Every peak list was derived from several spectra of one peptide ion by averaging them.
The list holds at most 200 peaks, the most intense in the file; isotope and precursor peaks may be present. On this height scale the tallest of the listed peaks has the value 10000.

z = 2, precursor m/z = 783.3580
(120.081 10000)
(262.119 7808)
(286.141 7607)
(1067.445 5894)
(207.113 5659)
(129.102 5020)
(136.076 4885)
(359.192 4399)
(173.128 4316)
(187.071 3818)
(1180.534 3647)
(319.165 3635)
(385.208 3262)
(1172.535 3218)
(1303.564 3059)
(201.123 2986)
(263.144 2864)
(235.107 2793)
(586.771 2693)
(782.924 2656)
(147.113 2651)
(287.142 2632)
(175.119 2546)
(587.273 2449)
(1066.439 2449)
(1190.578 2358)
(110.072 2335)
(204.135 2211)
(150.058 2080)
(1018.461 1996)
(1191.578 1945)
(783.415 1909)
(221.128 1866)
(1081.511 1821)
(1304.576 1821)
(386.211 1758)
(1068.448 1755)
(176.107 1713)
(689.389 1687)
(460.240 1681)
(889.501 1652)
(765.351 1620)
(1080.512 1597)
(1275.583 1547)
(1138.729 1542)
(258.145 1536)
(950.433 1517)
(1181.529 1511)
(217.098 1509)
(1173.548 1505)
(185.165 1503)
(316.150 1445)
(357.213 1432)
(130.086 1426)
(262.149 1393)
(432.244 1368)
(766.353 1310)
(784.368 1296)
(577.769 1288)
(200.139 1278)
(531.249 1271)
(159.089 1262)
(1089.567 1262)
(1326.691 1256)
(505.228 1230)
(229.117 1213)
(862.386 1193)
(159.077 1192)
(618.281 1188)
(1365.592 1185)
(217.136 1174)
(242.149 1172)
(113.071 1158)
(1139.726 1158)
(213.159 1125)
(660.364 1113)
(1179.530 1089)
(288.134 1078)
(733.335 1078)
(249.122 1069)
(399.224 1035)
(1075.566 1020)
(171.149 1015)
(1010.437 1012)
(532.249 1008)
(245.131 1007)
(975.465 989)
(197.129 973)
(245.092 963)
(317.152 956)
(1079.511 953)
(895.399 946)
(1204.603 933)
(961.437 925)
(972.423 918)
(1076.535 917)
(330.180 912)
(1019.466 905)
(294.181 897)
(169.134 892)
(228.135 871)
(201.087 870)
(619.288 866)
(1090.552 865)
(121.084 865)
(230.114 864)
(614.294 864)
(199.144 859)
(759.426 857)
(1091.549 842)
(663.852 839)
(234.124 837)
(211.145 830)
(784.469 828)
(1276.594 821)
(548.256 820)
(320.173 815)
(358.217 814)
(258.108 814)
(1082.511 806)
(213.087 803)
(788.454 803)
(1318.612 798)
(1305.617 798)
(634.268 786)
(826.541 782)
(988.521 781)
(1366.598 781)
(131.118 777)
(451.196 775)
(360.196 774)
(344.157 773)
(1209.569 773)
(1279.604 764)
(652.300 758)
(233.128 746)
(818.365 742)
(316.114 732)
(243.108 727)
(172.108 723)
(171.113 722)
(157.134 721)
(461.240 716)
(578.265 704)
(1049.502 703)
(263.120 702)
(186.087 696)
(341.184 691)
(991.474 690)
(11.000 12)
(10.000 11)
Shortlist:
1) TVDDRPYGGGPGMLM	almost certain
Molecular formula: C66H104N18O22S2
Source protein: tRNA (guanine-N(1)-)-methyltransferase (trmD, P0A873)
Protein positions: 48-62
Residues whose order the peaks leave open: T1-V2, D4-G9, P11-G12
Peak labels: 136.076: immonium Y, 150.058: y1, 173.128: a2, 201.123: b2, 245.131: y2-H2O, 263.144: y2, 316.150: b3, 548.256: y5, 577.769: b12-H2O++, 578.265: b12-H2O++ 13C, 586.771: b12++, 587.273: b12++ 13C, 961.437: b9, 1018.461: b10, 1019.466: b10 13C, 1172.535: b12, 1173.548: b12 13C, 1275.583: a13, 1276.594: a13 13C, 1303.564: b13, 1304.576: b13 13C, 1365.592: y13, 1366.598: y13 13C

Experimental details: Taxonomy: Escherichia coli. Peptide fragmentation: HCD.